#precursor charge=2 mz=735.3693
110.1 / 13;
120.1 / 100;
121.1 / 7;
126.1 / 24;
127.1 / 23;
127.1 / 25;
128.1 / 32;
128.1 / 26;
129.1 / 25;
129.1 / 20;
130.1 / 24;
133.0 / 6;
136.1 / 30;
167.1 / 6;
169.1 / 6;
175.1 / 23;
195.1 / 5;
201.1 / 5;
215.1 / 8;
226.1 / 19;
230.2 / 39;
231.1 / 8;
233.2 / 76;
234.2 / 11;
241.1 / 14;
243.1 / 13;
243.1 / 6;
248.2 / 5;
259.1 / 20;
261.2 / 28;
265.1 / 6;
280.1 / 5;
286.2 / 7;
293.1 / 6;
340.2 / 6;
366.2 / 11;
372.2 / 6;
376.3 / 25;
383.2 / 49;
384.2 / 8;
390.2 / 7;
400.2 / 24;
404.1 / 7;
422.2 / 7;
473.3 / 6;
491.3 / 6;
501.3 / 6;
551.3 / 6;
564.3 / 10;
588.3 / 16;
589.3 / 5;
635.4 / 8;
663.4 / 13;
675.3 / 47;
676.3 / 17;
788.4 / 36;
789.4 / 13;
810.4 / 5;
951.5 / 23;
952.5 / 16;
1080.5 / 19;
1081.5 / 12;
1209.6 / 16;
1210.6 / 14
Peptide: FLEEYLSSTPQR, 90%; ELM[+15.9949]ERLT[+79.9663]QLIK, 5%
Modified residues: none
Elemental formula: C66H100N16O22
Calculated monoisotopic mass: 1468.7198 Da
Precursor mass error: +2.9 ppm
Explained intensity: 46%
Precursor neutral mass: 1468.724 Da
Stretches of unproven order: F1-L2, S8-T9, P10-Q11
Fragment assignments (top candidate): immonium Y = 136.1; y1 = 175.1; a2 = 233.2; b2-H2O = 243.1; b2 = 261.2; y2-NH3 = 286.2; b3-H2O = 372.2; y3-NH3 = 383.2; y3-NH3 isotope = 384.2; b3 = 390.2; y3 = 400.2; a4 = 491.3; y5 = 588.3; y5 isotope = 589.3; y6 = 675.3; y6 isotope = 676.3; y7 = 788.4; y7 isotope = 789.4; y8 = 951.5; y8 isotope = 952.5; y9 = 1080.5; y9 isotope = 1081.5; y10 = 1209.6; y10 isotope = 1210.6

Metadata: Origin (species): Mus musculus. Recorded for this sample: strain: C57BL/6J; material: pancreatic islets. The fragment scans are low resolution (about ±0.5 m/z).